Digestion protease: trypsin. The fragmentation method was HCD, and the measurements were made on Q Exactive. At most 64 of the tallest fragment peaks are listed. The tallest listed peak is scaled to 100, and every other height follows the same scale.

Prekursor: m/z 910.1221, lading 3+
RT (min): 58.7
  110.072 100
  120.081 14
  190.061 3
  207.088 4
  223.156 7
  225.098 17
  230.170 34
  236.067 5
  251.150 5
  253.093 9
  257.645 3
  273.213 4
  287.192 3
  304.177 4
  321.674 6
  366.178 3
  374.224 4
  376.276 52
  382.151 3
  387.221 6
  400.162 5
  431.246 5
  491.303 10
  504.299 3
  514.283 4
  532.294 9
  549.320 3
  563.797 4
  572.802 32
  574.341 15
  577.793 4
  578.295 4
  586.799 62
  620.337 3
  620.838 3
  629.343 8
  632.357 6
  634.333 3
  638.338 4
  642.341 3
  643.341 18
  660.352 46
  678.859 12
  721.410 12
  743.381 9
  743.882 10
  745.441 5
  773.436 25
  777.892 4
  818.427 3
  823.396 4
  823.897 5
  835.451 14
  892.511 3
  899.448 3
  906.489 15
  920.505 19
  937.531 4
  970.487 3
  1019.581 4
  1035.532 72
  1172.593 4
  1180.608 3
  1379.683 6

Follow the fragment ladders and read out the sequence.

The neutral mass calculated from the precursor m/z 910.1221 and charge 3+ is 2727.344 Da.

y ladder (C-terminus first), start = water + proton (19.018):
y1 376.276: +357.258 = K(+229.16)
y2 491.303: +115.027 = D
y3 638.338: +147.035 = M(+15.99)
y5 899.448: +261.110 = tentatively F + N, order unknown
y6 970.487: +71.039 = A
From the final y ion to the whole peptide (MH+): 1757.86 = a gap (residues unknown)

Here is the b series, read from the N-terminus and starting from a proton (1.007):
b1 287.192: +286.185 = G with the terminal +229.16
b2 374.224: +87.032 = S
b3 431.246: +57.022 = G
b4 532.294: +101.048 = T
b5 660.352: +128.058 = Q
b6 773.436: +113.084 = L/I
b7 920.505: +147.069 = F
b8 1035.532: +115.027 = D
b9 1172.593: +137.061 = H

Joining the ladders at b 1172.593 and y 970.487: 586.28 = a gap (residues unknown)

Putting the steps together: [+229.1629]-GSGTQLFDH(586.28 Da)A(261.110 Da)M[+15.9949]DK[+229.1629]. This is not a full sequence. L = Leu or Ile.

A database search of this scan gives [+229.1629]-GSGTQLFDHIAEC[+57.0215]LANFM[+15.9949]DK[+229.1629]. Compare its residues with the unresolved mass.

- IAEC[+57.0215]L: calculated 586.278, observed 586.28
- NF: calculated 261.111, observed 261.110
Peptide mass: 2727.340 Da (calculated).

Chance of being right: 99%
Interpreted peaks: [(110.072, "imm. H"), (1035.532, "b8"), (586.799, "b9²⁺"), (376.276, "y1"), (660.352, "b5"), (230.170, "whole tag"), (773.436, "b6"), (920.505, "b7"), (643.341, "b10²⁺"), (225.098, "int(DH-CO)"), (574.341, "y3-CH4SO"), (906.489, "y6-CH4SO"), (120.081, "imm. F"), (835.451, "y5-CH4SO"), (678.859, "b11²⁺"), (721.410, "y4-CH4SO"), (491.303, "y2"), (743.882, "b12²⁺+i"), (253.093, "int(DH)"), (532.294, "b4"), (743.381, "b12²⁺"), (223.156, "int(HI-CO)"), (632.357, "a5"), (1379.683, "y10-CH4SO"), (745.441, "a6"), (251.150, "int(HI)"), (431.246, "b3"), (823.897, "b13²⁺+i"), (400.162, "int(FDH)"), (514.283, "b4-H2O"), (638.338, "y3"), (578.295, "b9-H2O²⁺+i"), (823.396, "b13²⁺"), (374.224, "b2"), (577.793, "b9-H2O²⁺"), (1172.593, "b9"), (504.299, "a4"), (287.192, "b1"), (366.178, "int(DHI)"), (634.333, "b10-H2O²⁺"), (642.341, "b5-H2O"), (892.511, "a7"), (970.487, "y6"), (899.448, "y5")]